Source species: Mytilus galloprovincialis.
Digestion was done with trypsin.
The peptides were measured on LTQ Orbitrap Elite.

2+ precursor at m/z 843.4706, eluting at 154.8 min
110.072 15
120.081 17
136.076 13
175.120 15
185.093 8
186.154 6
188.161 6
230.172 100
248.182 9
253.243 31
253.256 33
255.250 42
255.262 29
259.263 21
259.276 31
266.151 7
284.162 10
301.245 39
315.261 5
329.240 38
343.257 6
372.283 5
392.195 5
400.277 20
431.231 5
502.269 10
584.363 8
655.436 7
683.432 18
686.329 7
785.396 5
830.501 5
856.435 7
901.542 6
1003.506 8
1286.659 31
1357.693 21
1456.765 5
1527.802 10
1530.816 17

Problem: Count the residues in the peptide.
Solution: It has 14 residues.

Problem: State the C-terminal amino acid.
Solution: R, arginine.

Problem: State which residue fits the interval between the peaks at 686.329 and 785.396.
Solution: Delta = 99.067; match: valine (V) (residue mass 99.068).

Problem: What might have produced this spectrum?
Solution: (tmt)-VAPSVFAVGGYFSR
Chance of being right: 0.99

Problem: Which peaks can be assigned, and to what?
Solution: 230.17 [intact tag], 301.25 [a1], 329.24 [b1], 1286.66 [y12], 1357.69 [y13], 400.28 [b2], 683.43 [b5], 120.08 [imm(F)], 175.12 [y1], 136.08 [imm(Y)], 502.27 [internal-PSVFA], 284.16 [internal-PSV], 584.36 [b4], 1003.51 [y9], 856.44 [y8], 686.33 [y6], 266.15 [internal-PSV-H2O], 655.44 [a5], 901.54 [b7], 785.40 [y7], 372.28 [a2], 431.23 [internal-PSVF], 392.20 [y3-NH3], 830.50 [b6]

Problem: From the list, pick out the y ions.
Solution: y1, y6, y7, y8, y9, y12 and y13.

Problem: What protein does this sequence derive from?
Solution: NADH dehydrogenase [ubiquinone] 1 alpha subcomplex subunit 11 (MGAL_10B031310, A0A8B6EXL9), residues 78 to 91.

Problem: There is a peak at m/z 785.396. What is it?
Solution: m/z 785.396 = y7; the last 7 residues (VGGYFSR), charge 1+.